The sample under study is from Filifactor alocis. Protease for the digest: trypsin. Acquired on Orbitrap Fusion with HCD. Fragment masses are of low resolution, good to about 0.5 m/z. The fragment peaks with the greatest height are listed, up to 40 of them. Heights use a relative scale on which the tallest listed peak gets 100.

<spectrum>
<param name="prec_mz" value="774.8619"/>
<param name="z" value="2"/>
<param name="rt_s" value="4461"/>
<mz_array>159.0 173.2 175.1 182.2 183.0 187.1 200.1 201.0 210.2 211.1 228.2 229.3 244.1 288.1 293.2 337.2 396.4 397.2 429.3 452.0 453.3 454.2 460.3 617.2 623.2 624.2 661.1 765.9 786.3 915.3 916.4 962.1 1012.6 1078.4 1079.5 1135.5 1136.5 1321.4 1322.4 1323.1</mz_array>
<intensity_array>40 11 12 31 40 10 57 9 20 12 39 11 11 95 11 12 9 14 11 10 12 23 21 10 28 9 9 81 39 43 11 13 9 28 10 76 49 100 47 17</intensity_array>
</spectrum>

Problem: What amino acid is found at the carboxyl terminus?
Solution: Arginine (R).

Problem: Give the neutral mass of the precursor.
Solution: 1547.709 Da; that is (m/z − 1.00728) times 2.

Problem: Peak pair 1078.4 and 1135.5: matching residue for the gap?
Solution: Between the peaks lies a gap of 57.1, matching glycine (G), for which the residue mass is 57.0.

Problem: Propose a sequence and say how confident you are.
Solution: QVWGYEYYGDIR [0.99]

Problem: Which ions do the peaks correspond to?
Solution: y1 at 175.1, y2 at 288.1, y4 at 460.3, y5 at 623.2, y6 at 786.3, y7 at 915.3, y8 at 1078.4, y9 at 1135.5, y10 at 1321.4, y10^2 at 661.1, b2 at 228.2, b2-H2O at 210.2, b3-NH3 at 397.2, b4-H2O at 453.3, b4-NH3 at 454.2, b5-NH3 at 617.2, a2 at 200.1, precursor-H2O^2 at 765.9, immonium W at 159.0, y5 M+1 at 624.2, y7 M+1 at 916.4, y8 M+1 at 1079.5, y9 M+1 at 1136.5, y10 M+1 at 1322.4

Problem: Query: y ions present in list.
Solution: y1, y2, y4, y5, y6, y7, y8, y9 and y10.

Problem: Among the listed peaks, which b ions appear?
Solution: b2.